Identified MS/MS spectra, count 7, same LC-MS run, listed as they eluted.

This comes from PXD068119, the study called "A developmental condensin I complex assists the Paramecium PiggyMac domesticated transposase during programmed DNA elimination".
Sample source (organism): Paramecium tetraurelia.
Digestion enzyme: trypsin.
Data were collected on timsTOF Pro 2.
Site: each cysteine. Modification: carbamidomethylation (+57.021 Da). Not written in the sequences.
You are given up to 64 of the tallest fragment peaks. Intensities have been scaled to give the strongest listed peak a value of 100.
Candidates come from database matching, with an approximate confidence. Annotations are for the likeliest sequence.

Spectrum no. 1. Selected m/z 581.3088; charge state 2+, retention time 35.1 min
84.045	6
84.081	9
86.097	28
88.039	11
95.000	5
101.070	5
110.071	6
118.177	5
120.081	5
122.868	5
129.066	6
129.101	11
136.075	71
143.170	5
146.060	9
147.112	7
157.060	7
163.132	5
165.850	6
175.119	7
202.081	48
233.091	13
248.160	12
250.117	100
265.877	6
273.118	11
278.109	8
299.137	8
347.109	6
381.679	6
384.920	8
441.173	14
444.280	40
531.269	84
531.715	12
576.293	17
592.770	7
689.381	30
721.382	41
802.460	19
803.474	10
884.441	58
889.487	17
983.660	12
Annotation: {"imm E-H2O": 84.045, "imm K-NH3": 84.081, "imm L/I": 86.097, "y1-H2O": 129.101, "y1": 147.112, "b2": 202.081, "b3": 273.118, "y5": 576.293, "y6": 689.381, "y7": 802.460, "y8": 889.487}
Top candidate: SNASLLSNVEK (prob. 99%)
Monoisotopic mass: 1160.6037 Da | Mass error: -0.6 ppm | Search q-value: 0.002

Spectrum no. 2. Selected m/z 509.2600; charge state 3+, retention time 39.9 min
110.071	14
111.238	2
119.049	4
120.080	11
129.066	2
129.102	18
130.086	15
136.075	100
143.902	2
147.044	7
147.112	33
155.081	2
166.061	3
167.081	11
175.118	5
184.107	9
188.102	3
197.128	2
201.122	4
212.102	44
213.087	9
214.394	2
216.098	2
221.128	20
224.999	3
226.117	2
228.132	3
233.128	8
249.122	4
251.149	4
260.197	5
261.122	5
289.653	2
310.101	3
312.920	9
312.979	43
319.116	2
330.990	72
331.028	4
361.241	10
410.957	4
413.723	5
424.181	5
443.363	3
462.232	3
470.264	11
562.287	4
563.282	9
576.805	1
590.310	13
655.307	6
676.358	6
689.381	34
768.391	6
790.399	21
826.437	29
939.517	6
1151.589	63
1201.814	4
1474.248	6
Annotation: {"imm H": 110.071, "y1-H2O": 129.102, "y1-NH3": 130.086, "imm Y": 136.075, "y1": 147.112, "internal-PN-CO": 184.107, "internal-PN": 212.102, "internal-PD": 213.087, "a2": 233.128, "internal-IH": 251.149, "y2": 260.197, "b2": 261.122, "y3": 361.241, "y7²⁺": 413.723, "internal-PNPD": 424.181, "y8²⁺": 470.264, "y5": 590.310, "y6": 689.381, "y7": 826.437, "y8": 939.517, "y10": 1151.589}
Top candidate: YPNPDIHVNDTLK (prob. 99%)
Monoisotopic mass: 1524.7573 Da | Mass error: +0.6 ppm | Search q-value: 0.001

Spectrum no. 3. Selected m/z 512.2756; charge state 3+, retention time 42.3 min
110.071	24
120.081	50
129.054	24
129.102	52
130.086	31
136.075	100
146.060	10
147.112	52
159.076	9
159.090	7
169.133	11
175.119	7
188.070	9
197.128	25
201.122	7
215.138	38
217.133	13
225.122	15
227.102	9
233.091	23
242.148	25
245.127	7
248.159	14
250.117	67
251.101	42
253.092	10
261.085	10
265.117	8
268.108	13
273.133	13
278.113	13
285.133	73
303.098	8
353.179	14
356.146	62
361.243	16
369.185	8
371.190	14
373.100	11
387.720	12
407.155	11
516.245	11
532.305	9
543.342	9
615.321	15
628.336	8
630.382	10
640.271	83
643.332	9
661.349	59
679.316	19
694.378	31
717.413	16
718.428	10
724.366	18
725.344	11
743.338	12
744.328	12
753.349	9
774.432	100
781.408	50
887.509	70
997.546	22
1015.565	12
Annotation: {"y1-H2O": 129.102, "y1-NH3": 130.086, "imm Y": 136.075, "y1": 147.112, "a2": 250.117, "b2-NH3": 261.085, "b2": 278.113, "internal-EIQ-H2O": 353.179, "internal-EIQ": 371.190, "y6²⁺": 387.720, "b3": 407.155, "y4": 532.305, "y5-H2O": 643.332, "y5": 661.349, "y6": 774.432, "y7": 887.509, "y8": 1015.565}
Top candidate: NYEIQILEEQKK (prob. 99%)
Monoisotopic mass: 1533.8039 Da | Mass error: +0.7 ppm | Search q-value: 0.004

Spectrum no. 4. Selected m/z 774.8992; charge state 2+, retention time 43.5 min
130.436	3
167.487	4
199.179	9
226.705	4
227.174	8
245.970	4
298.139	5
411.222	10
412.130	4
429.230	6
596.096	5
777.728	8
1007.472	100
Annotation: {"a2": 199.179, "b2": 227.174, "b4-H2O": 411.222, "b4": 429.230, "y8": 1007.472}
Top candidate: LIDSIPENYQTQK (prob. 90%)
Monoisotopic mass: 1547.7831 Da | Mass error: +0.5 ppm | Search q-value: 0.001

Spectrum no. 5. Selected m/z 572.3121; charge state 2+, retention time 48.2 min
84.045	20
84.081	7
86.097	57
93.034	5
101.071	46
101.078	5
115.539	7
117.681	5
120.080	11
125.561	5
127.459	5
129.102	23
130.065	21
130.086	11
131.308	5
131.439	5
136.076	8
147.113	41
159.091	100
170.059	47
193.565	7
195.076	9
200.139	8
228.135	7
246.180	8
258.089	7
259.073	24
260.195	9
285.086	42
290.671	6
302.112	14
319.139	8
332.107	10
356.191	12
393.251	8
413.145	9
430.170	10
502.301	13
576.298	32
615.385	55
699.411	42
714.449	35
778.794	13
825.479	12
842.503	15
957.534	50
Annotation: {"imm Q-NH3": 84.045, "imm K-NH3": 84.081, "imm L/I": 86.097, "imm Q": 101.071, "y1-H2O": 129.102, "y1-NH3": 130.086, "y1": 147.113, "imm W": 159.091, "internal-QV-CO": 200.139, "internal-QV": 228.135, "y2": 260.195, "b2": 302.112, "internal-LNQ": 356.191, "b3-NH3": 413.145, "b3": 430.170, "y4": 502.301, "y5": 615.385, "y6": 714.449, "y7-NH3": 825.479, "y7": 842.503, "y8": 957.534}
Top candidate: WDQVLNQIK (prob. 99%)
Monoisotopic mass: 1142.6084 Da | Mass error: +1.1 ppm | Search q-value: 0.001

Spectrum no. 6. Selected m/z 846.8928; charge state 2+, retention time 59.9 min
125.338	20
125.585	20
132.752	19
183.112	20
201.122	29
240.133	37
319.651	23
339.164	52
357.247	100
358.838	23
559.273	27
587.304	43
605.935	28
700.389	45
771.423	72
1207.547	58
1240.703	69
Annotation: {"a2": 201.122, "b3-H2O": 339.164, "y3": 357.247, "y5": 587.304, "y6": 700.389, "y7": 771.423, "y10": 1207.547}
Top candidate: EVQECEFAIDDPIK (prob. 90%)
Monoisotopic mass: 1691.7713 Da | Mass error: -0.1 ppm | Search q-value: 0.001

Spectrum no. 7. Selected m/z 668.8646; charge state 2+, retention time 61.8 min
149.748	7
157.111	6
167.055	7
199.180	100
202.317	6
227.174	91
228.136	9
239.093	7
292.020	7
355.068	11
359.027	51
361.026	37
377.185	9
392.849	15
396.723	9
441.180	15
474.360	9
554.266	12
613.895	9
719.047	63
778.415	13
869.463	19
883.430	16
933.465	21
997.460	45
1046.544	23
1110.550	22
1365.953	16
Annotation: {"a2": 199.180, "b2": 227.174, "y3-CH4SO": 377.185, "y3": 441.180, "y4": 554.266, "y7": 883.430, "y8-CH4SO": 933.465, "y8": 997.460, "y9-CH4SO": 1046.544, "y9": 1110.550}
Top candidate: LLINDTLLM(+15.99)M(+15.99)K (prob. 99%)
Monoisotopic mass: 1335.7142 Da | Mass error: +0.3 ppm | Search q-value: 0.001